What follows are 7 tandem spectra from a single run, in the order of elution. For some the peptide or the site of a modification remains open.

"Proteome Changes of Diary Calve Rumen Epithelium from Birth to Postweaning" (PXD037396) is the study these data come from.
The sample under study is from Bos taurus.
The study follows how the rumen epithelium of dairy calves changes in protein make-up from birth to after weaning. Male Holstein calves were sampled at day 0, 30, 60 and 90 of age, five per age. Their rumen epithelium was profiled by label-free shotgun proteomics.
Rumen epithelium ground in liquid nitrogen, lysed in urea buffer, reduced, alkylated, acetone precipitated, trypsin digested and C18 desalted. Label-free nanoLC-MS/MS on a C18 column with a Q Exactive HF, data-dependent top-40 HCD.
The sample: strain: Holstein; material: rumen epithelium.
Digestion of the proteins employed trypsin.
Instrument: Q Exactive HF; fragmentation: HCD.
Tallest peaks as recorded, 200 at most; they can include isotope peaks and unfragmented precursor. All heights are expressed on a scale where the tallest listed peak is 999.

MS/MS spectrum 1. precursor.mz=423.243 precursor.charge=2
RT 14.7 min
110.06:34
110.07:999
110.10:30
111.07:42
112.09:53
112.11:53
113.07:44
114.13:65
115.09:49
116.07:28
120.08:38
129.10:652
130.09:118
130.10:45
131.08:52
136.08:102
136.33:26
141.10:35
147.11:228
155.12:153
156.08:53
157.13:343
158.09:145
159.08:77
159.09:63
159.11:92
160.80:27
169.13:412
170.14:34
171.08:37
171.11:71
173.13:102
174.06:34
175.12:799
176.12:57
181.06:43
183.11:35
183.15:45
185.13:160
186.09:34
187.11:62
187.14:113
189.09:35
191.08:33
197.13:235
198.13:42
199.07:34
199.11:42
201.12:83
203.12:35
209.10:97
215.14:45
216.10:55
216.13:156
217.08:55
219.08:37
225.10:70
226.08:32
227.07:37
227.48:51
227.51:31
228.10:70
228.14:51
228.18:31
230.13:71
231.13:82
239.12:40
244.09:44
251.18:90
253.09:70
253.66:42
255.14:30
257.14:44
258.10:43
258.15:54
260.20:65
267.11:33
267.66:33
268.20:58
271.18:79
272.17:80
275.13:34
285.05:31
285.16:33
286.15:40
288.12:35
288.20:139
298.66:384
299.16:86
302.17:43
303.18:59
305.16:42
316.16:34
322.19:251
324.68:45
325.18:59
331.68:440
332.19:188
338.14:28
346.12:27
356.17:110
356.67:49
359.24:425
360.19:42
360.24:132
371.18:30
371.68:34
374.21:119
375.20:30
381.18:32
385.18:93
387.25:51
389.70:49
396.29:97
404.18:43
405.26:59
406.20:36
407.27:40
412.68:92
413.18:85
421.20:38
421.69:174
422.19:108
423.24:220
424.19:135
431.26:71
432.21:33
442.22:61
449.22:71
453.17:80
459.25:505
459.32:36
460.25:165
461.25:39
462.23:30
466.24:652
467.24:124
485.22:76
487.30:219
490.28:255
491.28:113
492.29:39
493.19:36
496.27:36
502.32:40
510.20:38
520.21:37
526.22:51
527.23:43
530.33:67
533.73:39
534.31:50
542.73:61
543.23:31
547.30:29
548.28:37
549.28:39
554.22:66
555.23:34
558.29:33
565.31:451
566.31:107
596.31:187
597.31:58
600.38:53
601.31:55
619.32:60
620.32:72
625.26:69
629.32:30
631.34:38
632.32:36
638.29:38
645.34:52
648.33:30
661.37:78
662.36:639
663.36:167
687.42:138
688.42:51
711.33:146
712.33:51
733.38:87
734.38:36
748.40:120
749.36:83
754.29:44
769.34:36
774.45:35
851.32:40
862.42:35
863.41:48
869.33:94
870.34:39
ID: ASSILAQR
Match confidence: likely
Peaks accounted for:
- 175.12: y1
- 303.18: y2
- 374.21: y3
- 487.30: y4
- 600.38: y5
- 687.42: y6
- 774.45: y7
- 159.08: b2
- 158.09: y1-NH3
- 286.15: y2-NH3
- 228.10: b3-H2O
- 131.08: a2
- 112.09: R-NH3 immonium
- 176.12: y1 iso1
- 688.42: y6 iso1

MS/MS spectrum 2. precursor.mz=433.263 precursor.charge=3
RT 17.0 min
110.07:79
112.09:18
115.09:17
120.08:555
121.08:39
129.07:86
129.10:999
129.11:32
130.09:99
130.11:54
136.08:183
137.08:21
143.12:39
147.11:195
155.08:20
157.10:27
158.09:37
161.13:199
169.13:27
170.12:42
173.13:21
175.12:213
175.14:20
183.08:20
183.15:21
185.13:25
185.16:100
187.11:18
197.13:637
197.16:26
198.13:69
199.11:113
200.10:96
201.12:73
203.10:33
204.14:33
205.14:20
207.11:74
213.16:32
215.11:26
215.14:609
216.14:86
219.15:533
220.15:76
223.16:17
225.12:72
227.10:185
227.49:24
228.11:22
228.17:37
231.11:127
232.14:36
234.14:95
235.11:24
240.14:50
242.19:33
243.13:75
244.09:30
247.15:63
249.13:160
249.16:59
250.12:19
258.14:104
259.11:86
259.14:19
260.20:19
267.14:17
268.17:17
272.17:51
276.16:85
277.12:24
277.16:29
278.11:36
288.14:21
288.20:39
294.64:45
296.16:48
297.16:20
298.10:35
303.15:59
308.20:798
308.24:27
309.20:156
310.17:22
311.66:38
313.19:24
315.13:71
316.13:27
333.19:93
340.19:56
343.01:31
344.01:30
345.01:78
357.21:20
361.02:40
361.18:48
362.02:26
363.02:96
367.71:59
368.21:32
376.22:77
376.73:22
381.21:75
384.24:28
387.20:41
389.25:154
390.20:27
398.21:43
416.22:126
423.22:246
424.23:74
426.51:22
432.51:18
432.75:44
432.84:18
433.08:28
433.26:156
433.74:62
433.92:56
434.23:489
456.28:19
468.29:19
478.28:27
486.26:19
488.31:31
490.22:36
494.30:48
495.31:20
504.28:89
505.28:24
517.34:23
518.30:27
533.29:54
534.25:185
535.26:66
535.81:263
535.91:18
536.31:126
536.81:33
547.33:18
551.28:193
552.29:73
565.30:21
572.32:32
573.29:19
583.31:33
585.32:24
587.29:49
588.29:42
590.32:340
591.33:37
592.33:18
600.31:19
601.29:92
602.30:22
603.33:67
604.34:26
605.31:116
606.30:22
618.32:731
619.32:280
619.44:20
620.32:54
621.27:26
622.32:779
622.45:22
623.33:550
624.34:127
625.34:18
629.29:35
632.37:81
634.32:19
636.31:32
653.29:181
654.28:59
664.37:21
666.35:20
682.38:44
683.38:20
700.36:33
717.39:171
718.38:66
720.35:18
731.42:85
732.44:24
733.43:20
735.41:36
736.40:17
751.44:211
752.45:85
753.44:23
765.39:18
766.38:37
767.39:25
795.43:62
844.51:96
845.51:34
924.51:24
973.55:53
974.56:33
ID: VKPEIKDVIEK
Match confidence: probable
Protein's organism: Bos taurus
Peaks accounted for:
- 147.11: y1
- 276.16: y2
- 488.31: y4
- 603.33: y5
- 731.42: y6
- 844.51: y7
- 973.55: y8
- 535.81: y9²⁺
- 228.17: b2
- 129.10: y1-H2O
- 130.09: y1-NH3
- 258.14: y2-H2O
- 585.32: y5-H2O
- 357.21: y6-H2O²⁺
- 478.28: y8-H2O²⁺
- 308.20: b3-NH3
- 433.26: precursor³⁺
- 130.11: y1-H2O iso1
- 277.16: y2 iso1
- 309.20: b3-NH3 iso1
- 536.31: y9²⁺ iso1
- 536.81: y9²⁺ iso2
- 604.34: y5 iso1
- 845.51: y7 iso1
- 974.56: y8 iso1

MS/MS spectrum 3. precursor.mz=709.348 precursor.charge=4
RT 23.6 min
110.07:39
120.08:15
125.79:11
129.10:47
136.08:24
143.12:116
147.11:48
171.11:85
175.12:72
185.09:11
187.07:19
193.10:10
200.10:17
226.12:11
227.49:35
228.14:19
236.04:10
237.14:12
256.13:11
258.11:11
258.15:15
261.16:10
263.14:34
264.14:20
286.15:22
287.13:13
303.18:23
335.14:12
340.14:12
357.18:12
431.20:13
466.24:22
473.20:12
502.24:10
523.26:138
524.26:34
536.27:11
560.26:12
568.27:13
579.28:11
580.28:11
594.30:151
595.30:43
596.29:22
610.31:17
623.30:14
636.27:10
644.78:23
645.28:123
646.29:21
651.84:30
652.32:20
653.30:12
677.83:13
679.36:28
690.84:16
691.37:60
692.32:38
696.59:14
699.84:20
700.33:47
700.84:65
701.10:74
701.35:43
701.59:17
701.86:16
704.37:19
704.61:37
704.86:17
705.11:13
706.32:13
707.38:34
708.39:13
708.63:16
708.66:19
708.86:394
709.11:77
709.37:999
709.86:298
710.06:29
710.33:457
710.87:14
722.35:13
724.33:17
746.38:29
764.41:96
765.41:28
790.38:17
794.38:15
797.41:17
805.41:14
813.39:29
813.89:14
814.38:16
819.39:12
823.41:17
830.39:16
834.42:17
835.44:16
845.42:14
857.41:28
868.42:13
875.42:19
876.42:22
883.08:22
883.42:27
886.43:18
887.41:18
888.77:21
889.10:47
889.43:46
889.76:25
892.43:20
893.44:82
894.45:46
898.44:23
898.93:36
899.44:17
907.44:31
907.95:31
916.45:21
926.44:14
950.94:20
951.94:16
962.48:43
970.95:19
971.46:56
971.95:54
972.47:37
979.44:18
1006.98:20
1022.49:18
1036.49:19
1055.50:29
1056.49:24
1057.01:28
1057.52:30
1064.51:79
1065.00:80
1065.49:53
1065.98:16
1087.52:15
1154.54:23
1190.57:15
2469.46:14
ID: AVSAQAGHTAPMRPSYSTQEGLAGYQR
Match confidence: confident
Protein's organism: Bos taurus
Peaks accounted for:
- 175.12: y1
- 303.18: y2
- 466.24: y3
- 523.26: y4
- 594.30: y5
- 707.38: y6
- 764.41: y7
- 893.44: y8
- 970.95: y17²⁺
- 1057.01: y19²⁺
- 888.77: y25³⁺
- 171.11: b2
- 722.35: b8
- 823.41: b9
- 813.39: b16²⁺
- 907.44: b18²⁺
- 971.46: b19²⁺
- 1064.51: b21²⁺
- 790.38: b24³⁺
- 887.41: b26³⁺
- 286.15: y2-NH3
- 875.42: y8-H2O
- 502.24: y9-H2O²⁺
- 596.29: y11-H2O²⁺
- 677.83: y12-H2O²⁺
- 568.27: b7-NH3
- 805.41: b9-H2O
- 876.42: b10-H2O
- 898.44: b18-H2O²⁺
- 898.93: b18-NH3²⁺
- 962.48: b19-H2O²⁺
- 1055.50: b21-H2O²⁺
- 143.12: a2
- 185.09: int(PS)
- 187.07: int(EG)
- 200.10: int(AQ)
- 258.11: int(QE)
- 287.13: int(SAQ)
- 110.07: H immonium
- 136.08: Y immonium
- 524.26: y4 iso1
- 595.30: y5 iso1
- 765.41: y7 iso1
- 813.89: b16²⁺ iso1
- 889.10: y25³⁺ iso1
- 889.43: y25³⁺ iso2
- 889.76: y25³⁺ iso3
- 894.45: y8 iso1
- 899.44: b18-NH3²⁺ iso1
- 907.95: b18²⁺ iso1
- 971.95: b19²⁺ iso1

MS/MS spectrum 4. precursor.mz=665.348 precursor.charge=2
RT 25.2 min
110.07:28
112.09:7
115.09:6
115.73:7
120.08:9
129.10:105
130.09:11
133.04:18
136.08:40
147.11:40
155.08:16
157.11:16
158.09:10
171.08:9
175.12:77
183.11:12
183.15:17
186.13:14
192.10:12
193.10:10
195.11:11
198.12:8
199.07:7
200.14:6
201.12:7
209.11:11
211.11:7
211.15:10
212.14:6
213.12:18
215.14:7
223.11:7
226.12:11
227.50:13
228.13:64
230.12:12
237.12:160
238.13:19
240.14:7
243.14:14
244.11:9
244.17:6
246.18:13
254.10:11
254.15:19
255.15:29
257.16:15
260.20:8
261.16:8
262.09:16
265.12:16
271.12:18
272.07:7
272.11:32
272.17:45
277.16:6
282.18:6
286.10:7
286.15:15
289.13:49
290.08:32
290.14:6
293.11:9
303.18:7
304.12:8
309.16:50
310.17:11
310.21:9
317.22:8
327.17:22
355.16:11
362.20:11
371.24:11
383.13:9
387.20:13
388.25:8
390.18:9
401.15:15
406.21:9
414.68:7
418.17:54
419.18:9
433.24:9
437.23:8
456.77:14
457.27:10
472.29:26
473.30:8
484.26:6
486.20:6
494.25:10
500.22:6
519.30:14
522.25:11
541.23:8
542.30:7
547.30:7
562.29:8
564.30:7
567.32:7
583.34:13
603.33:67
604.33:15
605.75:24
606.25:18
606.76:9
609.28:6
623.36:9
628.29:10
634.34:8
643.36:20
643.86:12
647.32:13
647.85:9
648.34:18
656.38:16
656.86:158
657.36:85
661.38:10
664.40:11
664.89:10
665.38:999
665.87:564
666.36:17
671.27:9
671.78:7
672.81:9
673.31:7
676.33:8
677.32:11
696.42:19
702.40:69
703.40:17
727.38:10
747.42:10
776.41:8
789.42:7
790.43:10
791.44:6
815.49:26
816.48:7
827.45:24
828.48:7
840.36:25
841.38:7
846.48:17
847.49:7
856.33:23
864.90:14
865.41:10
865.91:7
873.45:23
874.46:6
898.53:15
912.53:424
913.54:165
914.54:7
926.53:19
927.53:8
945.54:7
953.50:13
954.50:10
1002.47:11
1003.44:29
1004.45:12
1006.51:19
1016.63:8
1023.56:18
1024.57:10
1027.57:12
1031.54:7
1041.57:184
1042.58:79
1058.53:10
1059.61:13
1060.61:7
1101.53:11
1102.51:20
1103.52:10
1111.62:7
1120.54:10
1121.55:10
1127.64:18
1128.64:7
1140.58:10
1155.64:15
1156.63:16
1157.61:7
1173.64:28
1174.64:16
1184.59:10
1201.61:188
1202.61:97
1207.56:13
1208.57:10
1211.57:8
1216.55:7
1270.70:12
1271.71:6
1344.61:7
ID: KC(cam)EPIVMTVPR
Match confidence: probable
Peaks accounted for:
- 175.12: y1
- 272.17: y2
- 371.24: y3
- 472.29: y4
- 603.33: y5
- 702.40: y6
- 815.49: y7
- 912.53: y8
- 456.77: y8²⁺
- 1041.57: y9
- 1201.61: y10
- 289.13: b2
- 418.17: b3
- 727.38: b6
- 1058.53: b9
- 157.11: y1-H2O
- 158.09: y1-NH3
- 255.15: y2-NH3
- 1023.56: y9-H2O
- 271.12: b2-H2O
- 272.11: b2-NH3
- 401.15: b3-NH3
- 390.18: a3
- 183.11: int(TV-H2O)
- 183.15: int(PI-CO)
- 201.12: int(TV)
- 211.15: int(PI)
- 262.09: int(C(cam)E-CO)
- 272.07: int(C(cam)E-H2O)
- 290.08: int(C(cam)E)
- 310.21: int(PIV)
- 500.22: int(C(cam)EPI)
- 112.09: R-NH3 immonium
- 133.04: C(cam) immonium
- 290.14: b2 iso1
- 419.18: b3 iso1
- 457.27: y8²⁺ iso1
- 604.33: y5 iso1
- 703.40: y6 iso1
- 816.48: y7 iso1
- 913.54: y8 iso1
- 914.54: y8 iso2
- 1024.57: y9-H2O iso1
- 1042.58: y9 iso1
- 1202.61: y10 iso1
Apparently also in the isolation window: TYPGVMHSSC(cam)PQEMAAVK, 3+, precursor 664.97. Ions: y1 147.11, y2 246.18, b2 265.12, y3 317.22, y4 388.25, y5 519.30, y6 648.34, y8 873.45

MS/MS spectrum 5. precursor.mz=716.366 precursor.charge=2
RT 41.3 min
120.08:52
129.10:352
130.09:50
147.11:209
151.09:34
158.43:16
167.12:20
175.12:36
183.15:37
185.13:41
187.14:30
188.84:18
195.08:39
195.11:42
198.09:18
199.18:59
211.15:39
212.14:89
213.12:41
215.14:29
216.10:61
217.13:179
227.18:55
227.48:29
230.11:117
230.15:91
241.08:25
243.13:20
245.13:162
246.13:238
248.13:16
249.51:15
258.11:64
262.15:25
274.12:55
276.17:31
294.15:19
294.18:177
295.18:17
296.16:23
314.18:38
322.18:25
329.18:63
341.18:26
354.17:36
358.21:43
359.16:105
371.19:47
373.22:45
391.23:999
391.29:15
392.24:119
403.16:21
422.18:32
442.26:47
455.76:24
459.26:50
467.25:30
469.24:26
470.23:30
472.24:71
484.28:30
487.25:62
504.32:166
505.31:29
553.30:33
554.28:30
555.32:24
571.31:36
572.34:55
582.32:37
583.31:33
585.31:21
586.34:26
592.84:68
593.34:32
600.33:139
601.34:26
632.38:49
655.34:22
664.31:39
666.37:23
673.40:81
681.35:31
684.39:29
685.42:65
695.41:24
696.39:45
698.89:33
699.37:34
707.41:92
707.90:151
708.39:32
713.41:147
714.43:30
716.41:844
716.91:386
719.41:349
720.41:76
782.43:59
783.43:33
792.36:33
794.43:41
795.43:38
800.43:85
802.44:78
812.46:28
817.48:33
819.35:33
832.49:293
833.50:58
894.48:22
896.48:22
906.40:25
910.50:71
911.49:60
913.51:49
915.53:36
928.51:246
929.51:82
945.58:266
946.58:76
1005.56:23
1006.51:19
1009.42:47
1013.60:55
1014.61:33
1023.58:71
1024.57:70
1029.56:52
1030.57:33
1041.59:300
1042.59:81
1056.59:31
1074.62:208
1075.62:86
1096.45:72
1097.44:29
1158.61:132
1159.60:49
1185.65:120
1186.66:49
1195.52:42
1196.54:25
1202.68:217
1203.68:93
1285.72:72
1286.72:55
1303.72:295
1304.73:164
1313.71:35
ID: C(cam)IENLEGLQSLR
Match confidence: probable
Protein's organism: Bos taurus
Peaks accounted for:
- 175.12: y1
- 673.40: y6
- 802.44: y7
- 915.53: y8
- 1029.56: y9
- 1158.61: y10
- 274.12: b2
- 403.16: b3
- 358.21: y3-NH3
- 246.13: a2
- 1030.57: y9 iso1
- 1159.60: y10 iso1
Apparently also in the isolation window: KTQELLSQLPFK, 2+, precursor 716.41. Ions: y1 147.11, y2 294.18, y3 391.23, b4 487.25, y4 504.32, b5 600.33, y5 632.38, b6 713.41, y6 719.41, y7 832.49, b8 928.51, y8 945.58, b9 1041.59, y9 1074.62, y10 1202.68, b11 1285.72, y11 1303.72

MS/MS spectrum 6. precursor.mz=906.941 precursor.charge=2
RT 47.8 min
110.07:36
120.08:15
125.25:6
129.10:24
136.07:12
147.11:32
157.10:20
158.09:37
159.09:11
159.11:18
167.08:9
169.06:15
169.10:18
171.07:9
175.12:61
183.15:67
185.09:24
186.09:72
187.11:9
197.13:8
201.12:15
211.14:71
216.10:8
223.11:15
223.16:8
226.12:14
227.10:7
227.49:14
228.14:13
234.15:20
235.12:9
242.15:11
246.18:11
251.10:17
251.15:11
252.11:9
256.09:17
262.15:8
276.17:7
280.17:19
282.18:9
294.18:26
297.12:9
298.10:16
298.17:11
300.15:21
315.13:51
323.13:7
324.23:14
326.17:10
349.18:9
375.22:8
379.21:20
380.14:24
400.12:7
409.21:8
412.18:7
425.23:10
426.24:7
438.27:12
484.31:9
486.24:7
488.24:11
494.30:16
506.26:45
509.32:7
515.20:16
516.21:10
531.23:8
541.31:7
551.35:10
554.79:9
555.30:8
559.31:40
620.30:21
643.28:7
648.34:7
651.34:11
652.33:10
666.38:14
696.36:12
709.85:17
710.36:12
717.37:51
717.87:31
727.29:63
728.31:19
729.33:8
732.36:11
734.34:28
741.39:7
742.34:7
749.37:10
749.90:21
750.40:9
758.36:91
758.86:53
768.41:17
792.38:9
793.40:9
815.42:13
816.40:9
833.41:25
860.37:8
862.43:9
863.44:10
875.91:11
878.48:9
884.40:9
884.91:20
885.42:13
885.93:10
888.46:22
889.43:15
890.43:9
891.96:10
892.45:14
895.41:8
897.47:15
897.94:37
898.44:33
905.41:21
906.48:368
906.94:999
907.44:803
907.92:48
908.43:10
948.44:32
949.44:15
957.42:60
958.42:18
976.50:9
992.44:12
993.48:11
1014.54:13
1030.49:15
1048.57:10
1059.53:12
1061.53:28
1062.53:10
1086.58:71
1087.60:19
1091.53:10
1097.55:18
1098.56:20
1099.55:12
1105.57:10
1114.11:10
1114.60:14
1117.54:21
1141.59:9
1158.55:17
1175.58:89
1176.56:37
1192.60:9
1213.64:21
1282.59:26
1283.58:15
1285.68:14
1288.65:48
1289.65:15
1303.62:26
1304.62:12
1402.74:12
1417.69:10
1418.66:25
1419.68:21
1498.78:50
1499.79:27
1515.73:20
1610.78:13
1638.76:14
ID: SPLPPGFSPVC(cam)DPLDSK
Match confidence: confident
Protein's organism: Bos taurus
Peaks accounted for:
- 147.11: y1
- 234.15: y2
- 349.18: y3
- 559.31: y5
- 1030.49: y9
- 1117.54: y10
- 1418.66: y13
- 709.85: y13²⁺
- 1515.73: y14
- 758.36: y14²⁺
- 863.44: y16²⁺
- 185.09: b2
- 298.17: b3
- 696.36: b7
- 129.10: y1-H2O
- 541.31: y5-H2O
- 1303.62: y12-H2O
- 1610.78: y15-H2O
- 167.08: b2-H2O
- 280.17: b3-H2O
- 862.43: b9-H2O
- 157.10: a2
- 897.94: precursor-H2O²⁺
- 906.94: precursor²⁺
- 120.08: F immonium
- 758.86: y14²⁺ iso1
- 907.44: precursor²⁺ iso1
Apparently also in the isolation window: NAEPLINLDVNNPDFK, 2+, precursor 906.95. Ions: b2 186.09, y2 294.18, b3 315.13, y3 409.21, b4 412.18, y4 506.26, y5 620.30, y6 734.34, y7 833.41, y8 948.44, y9 1061.53, y10 1175.58, y11 1288.65

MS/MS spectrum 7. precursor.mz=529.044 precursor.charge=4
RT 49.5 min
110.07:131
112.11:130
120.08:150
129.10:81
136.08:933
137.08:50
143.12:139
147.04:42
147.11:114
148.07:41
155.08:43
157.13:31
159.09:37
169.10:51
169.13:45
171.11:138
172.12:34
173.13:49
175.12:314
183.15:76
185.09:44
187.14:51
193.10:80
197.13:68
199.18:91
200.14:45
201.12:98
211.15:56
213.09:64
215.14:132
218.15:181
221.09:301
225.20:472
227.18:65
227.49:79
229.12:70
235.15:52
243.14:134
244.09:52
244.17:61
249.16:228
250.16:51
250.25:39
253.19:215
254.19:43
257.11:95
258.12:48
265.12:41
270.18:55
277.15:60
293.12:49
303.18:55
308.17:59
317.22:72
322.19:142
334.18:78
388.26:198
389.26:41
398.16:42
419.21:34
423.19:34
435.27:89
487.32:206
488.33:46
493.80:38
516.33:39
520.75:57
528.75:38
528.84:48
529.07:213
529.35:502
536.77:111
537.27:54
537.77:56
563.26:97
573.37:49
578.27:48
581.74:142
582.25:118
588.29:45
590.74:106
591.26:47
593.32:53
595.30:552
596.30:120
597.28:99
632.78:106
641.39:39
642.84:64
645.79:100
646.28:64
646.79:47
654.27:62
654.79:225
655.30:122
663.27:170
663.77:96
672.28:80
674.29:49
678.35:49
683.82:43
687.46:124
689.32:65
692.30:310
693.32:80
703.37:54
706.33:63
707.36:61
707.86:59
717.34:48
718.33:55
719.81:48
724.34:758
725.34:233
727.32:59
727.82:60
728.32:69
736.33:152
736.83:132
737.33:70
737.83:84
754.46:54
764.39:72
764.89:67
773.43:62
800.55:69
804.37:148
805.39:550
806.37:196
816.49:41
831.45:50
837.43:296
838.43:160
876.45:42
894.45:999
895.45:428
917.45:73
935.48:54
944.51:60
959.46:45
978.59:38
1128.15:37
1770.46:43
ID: IGHTGMPIQHIVENVVAVAK
Match confidence: probable
Peaks accounted for:
- 147.11: y1
- 218.15: y2
- 317.22: y3
- 388.26: y4
- 487.32: y5
- 244.17: y5²⁺
- 171.11: b2
- 308.17: b3
- 597.28: b6
- 935.48: b9
- 536.77: b10²⁺
- 593.32: b11²⁺
- 642.84: b12²⁺
- 764.39: b14²⁺
- 129.10: y1-H2O
- 200.14: y2-H2O
- 201.12: y2-NH3
- 143.12: a2
- 110.07: H immonium
- 172.12: b2 iso1
- 389.26: y4 iso1
- 488.33: y5 iso1
- 764.89: b14²⁺ iso1
Apparently also in the isolation window: YGLEC(cam)LFR, 2+, precursor 529.26. Ions: y1 175.12, b2 221.09, y2 322.19, b3 334.18, y3 435.27, y4 595.30, y5 724.34, b6 736.33, y6 837.43, y7 894.45